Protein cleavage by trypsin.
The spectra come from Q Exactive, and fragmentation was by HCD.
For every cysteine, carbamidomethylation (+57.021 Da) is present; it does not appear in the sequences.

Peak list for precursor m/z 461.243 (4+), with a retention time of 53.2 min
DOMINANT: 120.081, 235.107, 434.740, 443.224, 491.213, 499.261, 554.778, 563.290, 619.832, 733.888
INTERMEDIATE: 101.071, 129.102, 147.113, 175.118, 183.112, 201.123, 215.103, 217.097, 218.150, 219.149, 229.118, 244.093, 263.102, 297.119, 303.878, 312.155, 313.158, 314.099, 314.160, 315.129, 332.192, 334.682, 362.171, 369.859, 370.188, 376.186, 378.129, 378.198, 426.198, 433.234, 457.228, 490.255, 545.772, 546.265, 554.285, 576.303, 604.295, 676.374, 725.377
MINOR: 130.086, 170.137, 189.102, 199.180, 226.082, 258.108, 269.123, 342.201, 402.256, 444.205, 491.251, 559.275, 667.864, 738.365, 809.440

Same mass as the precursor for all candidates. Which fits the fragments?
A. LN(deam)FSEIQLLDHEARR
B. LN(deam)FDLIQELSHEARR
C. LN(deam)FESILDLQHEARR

It's B: LN(deam)FDLIQELSHEARR. Matching b and y ions: 6 for A, 14 for B and 6 for C.

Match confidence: high, 98%
Fragment assignments: 120.081 imm. F | 563.290 y9^2 | 554.778 y9-NH3^2 | 499.261 y8^2 | 235.107 internal N(deam)F-CO | 619.832 y10^2 | 733.888 y12^2 | 434.740 y7^2 | 491.213 b4 | 263.102 internal N(deam)F | 229.118 b2 | 378.129 internal N(deam)FD | 201.123 a2 | 676.374 y11^2 | 175.118 y1 | 378.198 y6^2 | 604.295 b5 | 554.285 y9-H2O^2 | 376.186 b3 | 576.303 a5 | 101.071 imm. Q | 725.377 y12-NH3^2 | 334.682 y5^2 | 490.255 y8-H2O^2 | 342.201 internal DLI | 667.864 y11-NH3^2 | 402.256 y3 | 258.108 internal QE | 738.365 y6-NH3